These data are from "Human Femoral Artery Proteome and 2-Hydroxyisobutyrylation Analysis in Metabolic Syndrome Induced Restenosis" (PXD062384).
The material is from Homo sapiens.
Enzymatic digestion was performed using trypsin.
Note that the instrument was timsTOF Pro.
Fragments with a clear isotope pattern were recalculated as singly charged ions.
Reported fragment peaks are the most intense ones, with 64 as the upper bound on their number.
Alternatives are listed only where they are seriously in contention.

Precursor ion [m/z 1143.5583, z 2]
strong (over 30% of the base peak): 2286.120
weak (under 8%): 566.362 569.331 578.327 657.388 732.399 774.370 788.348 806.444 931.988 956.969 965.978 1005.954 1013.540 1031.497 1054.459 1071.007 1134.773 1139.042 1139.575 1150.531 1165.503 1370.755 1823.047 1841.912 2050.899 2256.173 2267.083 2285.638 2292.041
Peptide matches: {"IN[Deamidated]ESTQNWHQLENIGNFIK": "doubtful, 25%", "INESTQNWHQLEN[Deamidated]IGNFIK": "doubtful, 10%", "INESTQN[Deamidated]WHQLENIGNFIK": "doubtful, 10%", "something else": "tentative, 55%"}
Peak identities (first sequence): precursor at 2286.120, b7 at 788.348, y15 at 1841.912, y5 at 578.327